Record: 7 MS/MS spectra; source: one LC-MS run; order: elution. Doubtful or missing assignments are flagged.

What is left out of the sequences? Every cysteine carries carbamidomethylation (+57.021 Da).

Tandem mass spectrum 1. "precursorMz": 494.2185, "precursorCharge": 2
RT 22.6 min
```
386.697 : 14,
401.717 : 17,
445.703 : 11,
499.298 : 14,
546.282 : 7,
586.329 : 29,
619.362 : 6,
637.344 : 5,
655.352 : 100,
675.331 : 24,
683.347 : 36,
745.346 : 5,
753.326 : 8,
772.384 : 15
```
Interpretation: FSS[Phospho]SVPQR
Certainty: 0.85
Close rivals: another sequence or form, probability 0.15
Molecular formula: C39H63N12O16P
Error: +0.2 ppm
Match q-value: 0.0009
Precursor neutral mass: 986.422 Da
Peak identities:
mz,ion
655.352,y6-H3PO4
586.329,y5
499.298,y4
753.326,y6

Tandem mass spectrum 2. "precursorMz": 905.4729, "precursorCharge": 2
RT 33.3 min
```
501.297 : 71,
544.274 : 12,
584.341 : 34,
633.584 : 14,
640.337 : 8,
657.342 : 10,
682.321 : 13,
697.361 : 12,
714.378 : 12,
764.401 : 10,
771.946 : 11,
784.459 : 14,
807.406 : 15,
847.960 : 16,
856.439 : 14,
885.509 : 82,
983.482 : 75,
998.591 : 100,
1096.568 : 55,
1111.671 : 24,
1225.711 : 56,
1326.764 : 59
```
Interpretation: GISQTNLITTVT[Phospho]PEKK
Certainty: 0.98
Molecular formula: C75H133N20O29P
Error: +1.5 ppm
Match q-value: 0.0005
Precursor neutral mass: 1808.931 Da
Peak identities:
mz,ion
998.591,y9-H3PO4
885.509,y8-H3PO4
983.482,y8
1326.764,y12-H3PO4
1225.711,y11-H3PO4
1096.568,y9
584.341,y5-H3PO4
1111.671,y10-H3PO4
784.459,y7-H3PO4
682.321,y5
714.378,b7

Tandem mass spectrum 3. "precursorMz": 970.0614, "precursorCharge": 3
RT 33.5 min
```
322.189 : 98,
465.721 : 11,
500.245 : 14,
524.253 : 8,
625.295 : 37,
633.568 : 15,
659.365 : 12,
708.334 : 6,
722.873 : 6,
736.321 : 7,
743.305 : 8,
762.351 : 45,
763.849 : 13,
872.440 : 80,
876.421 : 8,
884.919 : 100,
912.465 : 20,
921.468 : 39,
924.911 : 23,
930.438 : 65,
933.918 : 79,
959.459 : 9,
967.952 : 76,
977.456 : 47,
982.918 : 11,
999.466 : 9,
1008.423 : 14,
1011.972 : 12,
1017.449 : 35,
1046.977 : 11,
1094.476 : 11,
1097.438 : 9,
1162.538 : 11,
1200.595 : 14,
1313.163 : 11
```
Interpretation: VDSSTNSS[Phospho]PSPQQSESLS[Phospho]PAHTSDFR
Certainty: 0.30
Close rivals: VDSSTNSSPS[Phospho]PQQSESLS[Phospho]PAHTSDFR, probability 0.20; VDSSTNS[Phospho]SPSPQQSESLS[Phospho]PAHTSDFR, probability 0.10; VDSS[Phospho]TNSSPSPQQSESLS[Phospho]PAHTSDFR, probability 0.10; another sequence or form, probability 0.30
The fragments leave the site open.
Precursor neutral mass: 2907.162 Da
Peak identities (top candidate):
mz,ion
884.919,y16-H3PO4 2+
322.189,y2
933.918,y16 2+
930.438,y8
762.351,y6
625.295,y5
1017.449,y18-NH3 2+
924.911,y16-H2O 2+
500.245,y9-H3PO4 2+
465.721,y8 2+
1097.438,y9
999.466,y9-H3PO4
524.253,y4
708.334,y13-H3PO4 2+

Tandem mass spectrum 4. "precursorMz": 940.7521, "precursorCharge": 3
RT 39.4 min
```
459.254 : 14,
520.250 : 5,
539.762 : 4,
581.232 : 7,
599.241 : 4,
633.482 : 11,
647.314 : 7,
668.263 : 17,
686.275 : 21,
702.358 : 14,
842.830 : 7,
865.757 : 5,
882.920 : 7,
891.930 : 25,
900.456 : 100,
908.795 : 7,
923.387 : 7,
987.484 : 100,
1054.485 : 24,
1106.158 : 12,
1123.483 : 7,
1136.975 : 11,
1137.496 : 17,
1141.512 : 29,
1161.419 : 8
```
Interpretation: SHSESASPSALSSS[Phospho]PNNLSPTGWSQPK
Certainty: 0.75
Close rivals: SHSESASPSALSS[Phospho]SPNNLSPTGWSQPK, probability 0.10; another sequence or form, probability 0.15
The fragments leave the site open.
Precursor neutral mass: 2819.234 Da
Peak identities (top candidate):
mz,ion
987.484,y9
900.456,y8
1141.512,b12
1054.485,b11
686.275,b7
668.263,b7-H2O
459.254,y4
702.358,y6
581.232,b6-H2O
923.387,b10-H2O
599.241,b6

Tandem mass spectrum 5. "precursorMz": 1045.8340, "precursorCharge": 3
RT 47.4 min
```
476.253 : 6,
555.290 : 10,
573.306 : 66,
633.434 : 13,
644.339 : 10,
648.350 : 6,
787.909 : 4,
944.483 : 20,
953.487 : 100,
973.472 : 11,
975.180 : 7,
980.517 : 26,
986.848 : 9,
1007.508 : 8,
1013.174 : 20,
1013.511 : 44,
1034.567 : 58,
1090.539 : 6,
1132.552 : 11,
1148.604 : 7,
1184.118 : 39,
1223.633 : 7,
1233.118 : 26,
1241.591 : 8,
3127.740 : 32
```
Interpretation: KQELANSSDATLPDRPLS[Phospho]PPLT[Phospho]APPTMK
Certainty: 0.55
Close rivals: another sequence or form, probability 0.45
Precursor neutral mass: 3134.480 Da
Peak identities:
mz,ion
953.487,b18-H3PO4 2+
573.306,y5
1034.567,y10-H3PO4
1013.511,precursor-H3PO4 3+ iso1
1233.118,b23-H3PO4 2+
1013.174,precursor-H3PO4 3+
973.472,b9
1132.552,y10
644.339,y6
555.290,y5-H2O
1241.591,b12-NH3
476.253,y4
1090.539,b20-H2O 2+

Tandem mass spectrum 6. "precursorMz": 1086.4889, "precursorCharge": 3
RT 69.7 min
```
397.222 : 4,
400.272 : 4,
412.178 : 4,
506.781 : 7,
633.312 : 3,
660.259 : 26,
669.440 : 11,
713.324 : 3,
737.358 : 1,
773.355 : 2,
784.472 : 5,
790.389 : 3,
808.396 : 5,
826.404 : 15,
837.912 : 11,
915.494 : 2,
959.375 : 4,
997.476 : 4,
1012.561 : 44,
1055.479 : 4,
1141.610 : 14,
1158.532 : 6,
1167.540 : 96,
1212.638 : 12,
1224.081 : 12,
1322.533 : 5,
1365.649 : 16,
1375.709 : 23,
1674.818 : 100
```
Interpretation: SVSSS[Phospho]PWLPQDGFDPSDYAEPMDAVVKPR
Certainty: 0.50
Close rivals: SVS[Phospho]SSPWLPQDGFDPSDYAEPMDAVVKPR, probability 0.15; S[Phospho]VSSSPWLPQDGFDPSDYAEPMDAVVKPR, probability 0.10; SVSS[Phospho]SPWLPQDGFDPSDYAEPMDAVVKPR, probability 0.10
The fragments leave the site open.
Precursor neutral mass: 3256.445 Da
Peak identities (top candidate):
mz,ion
1674.818,y15
1167.540,y21 2+
1012.561,y9
660.259,int(PQDGFD)
1375.709,y12
1365.649,y24 2+
826.404,b8-H3PO4
1141.610,y10
1212.638,y11
1224.081,y22 2+
669.440,y6
837.912,y15 2+
506.781,y9 2+
1158.532,y21-H2O 2+
784.472,y7
397.222,int(PWL)
400.272,y3
997.476,y18 2+
713.324,b7-H3PO4
915.494,y8
737.358,y13-NH3 2+

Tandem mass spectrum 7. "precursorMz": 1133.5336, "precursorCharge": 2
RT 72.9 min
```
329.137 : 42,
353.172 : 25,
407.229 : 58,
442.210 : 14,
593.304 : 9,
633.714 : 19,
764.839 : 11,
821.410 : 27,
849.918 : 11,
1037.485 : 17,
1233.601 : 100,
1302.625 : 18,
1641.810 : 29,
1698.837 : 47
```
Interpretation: EQIVGPLES[Phospho]PVEDSLWPYK
Certainty: 0.90
Molecular formula: C101H153N22O35P
Error: -3.5 ppm
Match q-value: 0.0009
Precursor neutral mass: 2265.053 Da
Peak identities:
mz,ion
1233.601,y10
407.229,y3
1698.837,y15-H3PO4
1641.810,y14-H3PO4
821.410,y14-H3PO4 2+
1302.625,y11-H3PO4
1037.485,y8
849.918,y15-H3PO4 2+
593.304,y4

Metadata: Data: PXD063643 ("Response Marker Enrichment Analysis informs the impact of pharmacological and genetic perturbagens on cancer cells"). The sample was obtained from Homo sapiens. Sample details: strain: MV4-11; material: acute myeloid leukaemia cell line cells; health: acute myeloid leukaemia; extract: phosphopeptide enrichment (TiO2). Digested with trypsin. Acquisition instrument: Q Exactive.